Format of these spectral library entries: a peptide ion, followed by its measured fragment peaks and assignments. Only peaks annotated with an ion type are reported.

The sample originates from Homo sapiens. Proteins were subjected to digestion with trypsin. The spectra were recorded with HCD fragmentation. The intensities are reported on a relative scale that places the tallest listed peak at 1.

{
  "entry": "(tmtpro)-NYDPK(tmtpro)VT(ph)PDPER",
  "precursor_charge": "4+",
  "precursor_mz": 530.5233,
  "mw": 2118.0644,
  "peakList": [[175.118,0.33,"y1"],[227.102,0.05,"internal PE"],[305.213,0.28,"whole tag"],[384.187,0.10,"y3-17"],[401.213,1.00,"y3"],[516.239,0.05,"y4"],[582.319,0.28,"b2"],[613.292,0.30,"y5"],[613.853,0.10,"b5^2"],[645.387,0.05,"internal DPK(tmtpro)"],[662.878,0.21,"y9-98^2"],[696.328,0.26,"y6-98"],[697.346,0.33,"b3"],[795.396,0.13,"y7-98"]]
}
Confidence in the match: 99%